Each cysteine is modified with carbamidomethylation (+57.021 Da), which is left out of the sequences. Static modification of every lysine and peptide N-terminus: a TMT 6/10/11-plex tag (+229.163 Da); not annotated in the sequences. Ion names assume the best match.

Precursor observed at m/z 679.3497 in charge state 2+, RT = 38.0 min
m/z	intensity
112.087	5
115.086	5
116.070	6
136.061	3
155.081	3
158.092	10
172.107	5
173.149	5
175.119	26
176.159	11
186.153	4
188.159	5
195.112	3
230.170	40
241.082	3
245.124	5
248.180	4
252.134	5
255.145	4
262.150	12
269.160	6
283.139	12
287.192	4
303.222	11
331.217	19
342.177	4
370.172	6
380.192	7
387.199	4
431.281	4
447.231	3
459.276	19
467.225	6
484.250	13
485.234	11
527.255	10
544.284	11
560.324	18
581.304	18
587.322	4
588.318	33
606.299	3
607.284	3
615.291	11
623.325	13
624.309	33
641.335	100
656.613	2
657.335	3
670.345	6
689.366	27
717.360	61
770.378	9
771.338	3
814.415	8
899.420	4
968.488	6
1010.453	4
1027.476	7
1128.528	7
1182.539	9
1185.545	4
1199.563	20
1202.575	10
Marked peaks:
* 112.087 = imm. R-NH3
* 155.081 = int(PG)
* 158.092 = y1-NH3+
* 175.119 = y1+
* 195.112 = int(PP)
* 230.170 = cleaved tag
* 245.124 = y2-NH3+
* 252.134 = int(PPG)
* 262.150 = y2+
* 283.139 = int(PGQ)
* 303.222 = a1+
* 331.217 = b1+
* 370.172 = int(PGQS)
* 380.192 = int(PPGQ)
* 431.281 = a2+
* 447.231 = y4+
* 459.276 = b2+
* 467.225 = int(PPGQS)
* 527.255 = y5-NH3+
* 544.284 = y5+
* 560.324 = a3+
* 588.318 = b3+
* 623.325 = y6-H2O+
* 624.309 = y6-NH3+
* 641.335 = y6+
* 670.345 = p-H2O++
* 689.366 = a4+
* 717.360 = b4+
* 770.378 = y7+
* 814.415 = b5+
* 899.420 = y8+
* 968.488 = b7+
* 1010.453 = y9-NH3+
* 1027.476 = y9+
Match: TQEEPPGQSR
Est. probability: 99%
Could also be: -
PTMs: only the fixed ones | Calculated mass: 1356.6836 Da | Precursor mass error: +0.9 ppm | Explained intensity: 74% | Backbone bonds with an ion: 9 of 9 | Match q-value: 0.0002 | Protein: Unconventional myosin-XIX (MYO19, Q96H55) | Position in protein: 579-588 | Taxon: Homo sapiens

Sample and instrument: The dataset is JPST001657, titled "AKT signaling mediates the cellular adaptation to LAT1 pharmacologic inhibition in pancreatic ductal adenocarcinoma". The material is from Homo sapiens. Sample conditions: strain: MIA PaCa-2; material: cells. Protein cleavage by trypsin. What were the spectra measured on? Q Exactive.